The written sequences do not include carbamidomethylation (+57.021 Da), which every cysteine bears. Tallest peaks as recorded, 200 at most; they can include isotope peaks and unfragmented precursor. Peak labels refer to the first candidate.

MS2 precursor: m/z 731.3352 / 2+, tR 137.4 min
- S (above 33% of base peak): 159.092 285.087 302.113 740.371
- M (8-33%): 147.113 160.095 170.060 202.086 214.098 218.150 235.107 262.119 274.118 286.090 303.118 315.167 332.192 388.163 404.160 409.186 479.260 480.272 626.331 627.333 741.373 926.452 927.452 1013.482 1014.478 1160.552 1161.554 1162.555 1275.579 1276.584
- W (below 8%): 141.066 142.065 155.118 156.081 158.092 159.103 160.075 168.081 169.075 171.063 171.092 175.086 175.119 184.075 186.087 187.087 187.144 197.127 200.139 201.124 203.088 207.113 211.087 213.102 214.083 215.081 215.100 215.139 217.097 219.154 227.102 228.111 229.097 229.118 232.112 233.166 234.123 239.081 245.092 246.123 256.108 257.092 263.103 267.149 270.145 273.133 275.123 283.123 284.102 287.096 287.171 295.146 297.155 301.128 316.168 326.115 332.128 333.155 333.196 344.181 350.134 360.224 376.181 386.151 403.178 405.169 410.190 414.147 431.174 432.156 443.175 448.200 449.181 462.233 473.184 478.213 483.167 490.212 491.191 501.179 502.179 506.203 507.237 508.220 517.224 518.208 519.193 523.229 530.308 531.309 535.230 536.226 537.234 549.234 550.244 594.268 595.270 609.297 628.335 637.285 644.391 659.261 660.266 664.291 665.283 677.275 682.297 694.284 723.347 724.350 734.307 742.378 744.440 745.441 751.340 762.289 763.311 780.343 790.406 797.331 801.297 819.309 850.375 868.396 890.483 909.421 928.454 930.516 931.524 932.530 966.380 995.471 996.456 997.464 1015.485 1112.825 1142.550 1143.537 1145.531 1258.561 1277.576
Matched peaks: 159.092 is immonium W; 302.113 is b2; 740.371 is y6; 332.192 is y3; 1013.482 is y8; 479.260 is y4; 1160.552 is y9; 926.452 is y7; 626.331 is y5; 1014.478 is y8 13C; 1161.554 is y9 13C; 1275.579 is y10; 741.373 is y6 13C; 927.452 is y7 13C; 274.118 is a2; 262.119 is internal-NF; 218.150 is y2; 1276.584 is y10 13C; 409.186 is internal-NFF; 235.107 is internal-FS; 627.333 is y5 13C; 160.095 is immonium W 13C; 315.167 is y3-NH3; 388.163 is internal-SWN; 1162.555 is y9 13C2; 147.113 is y1; 303.118 is b2 13C; 449.181 is b3; 723.347 is y6-NH3; 301.128 is internal-WN; 462.233 is y4-NH3; 333.196 is y3 13C; 234.123 is internal-NF-CO; 518.208 is b4-H2O; 535.230 is internal-FSWN; 1015.485 is y8 13C2; 928.454 is y7 13C2; 207.113 is internal-FS-CO; 742.378 is y6 13C2; 448.200 is internal-WNF; 909.421 is y7-NH3; 158.092 is internal-NA-CO; 724.350 is y6-NH3 13C; 186.087 is internal-NA; 333.155 is internal-FNA; 284.102 is b2-H2O; 609.297 is y5-NH3; 595.270 is internal-WNFF; 200.139 is y2-H2O; 996.456 is y8-NH3; 523.229 is internal-NFFN; 819.309 is b6-NH3; 217.097 is internal-FS-H2O; 966.380 is b7-NH3; 267.149 is internal-FF-CO; 1258.561 is y10-NH3; 263.103 is internal-DF; 201.124 is y2-NH3; 628.335 is y5 13C2; 350.134 is internal-DFS; 410.190 is internal-NFF 13C; 995.471 is y8-H2O; 1142.550 is y9-H2O; 295.146 is internal-FF; 316.168 is y3-NH3 13C; 275.123 is a2 13C; 273.133 is internal-WN-CO; 431.174 is b3-H2O; 219.154 is y2 13C
Shortlist:
1) WDFSWNFFNAK (0.99)
Molecular formula: C73H88N16O17; Mass error: +3.1 ppm; Intensity explained: 67%; Bonds covered: 10 of 10; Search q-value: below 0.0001; Source protein: Outer membrane beta-barrel domain-containing protein (B9G79_14355, A0A1Z3NAZ9)

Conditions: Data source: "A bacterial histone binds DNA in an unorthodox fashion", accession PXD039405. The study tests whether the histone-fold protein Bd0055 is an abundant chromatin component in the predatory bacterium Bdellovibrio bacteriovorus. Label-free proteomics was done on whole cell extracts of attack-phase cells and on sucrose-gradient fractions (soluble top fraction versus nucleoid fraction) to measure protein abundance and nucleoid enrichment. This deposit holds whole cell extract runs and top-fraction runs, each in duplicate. The proteins had been digested by trypsin. Fragmentation by HCD.